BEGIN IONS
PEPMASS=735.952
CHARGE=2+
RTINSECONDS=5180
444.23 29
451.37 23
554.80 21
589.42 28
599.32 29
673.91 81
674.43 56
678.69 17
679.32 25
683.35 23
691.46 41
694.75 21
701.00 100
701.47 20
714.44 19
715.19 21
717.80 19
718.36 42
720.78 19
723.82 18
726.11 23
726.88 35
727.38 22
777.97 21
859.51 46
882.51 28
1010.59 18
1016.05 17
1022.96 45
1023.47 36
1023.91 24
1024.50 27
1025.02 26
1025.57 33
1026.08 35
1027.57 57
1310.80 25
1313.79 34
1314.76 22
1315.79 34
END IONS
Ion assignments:
1027.57 b7
726.88 prec-H2O++
444.23 y4
882.51 y8
589.42 b3
1010.59 y9
Potential peptides:
#1 [TMTpro]-GVQPLLDAVVR - fairly confident
Modified residues: a TMTpro tag on the N-terminus | Share of listed intensity explained: 15% | Cleavages seen: 3 of 10 | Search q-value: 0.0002 | Organism: Streptomyces formicae | Observed mass: 1469.889 Da | Stretches of unproven order: G1-V2, P4-D7, A8-R11

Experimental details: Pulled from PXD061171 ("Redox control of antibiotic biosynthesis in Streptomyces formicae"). Taxon: Streptomyces formicae. Recorded for this sample: material: whole-cell biomass; medium: SFM agar; time: 5 days growth. Proteins were proteolysed with trypsin. Measured on Orbitrap Eclipse (CID). Fragment m/z values are accurate only to about 0.5.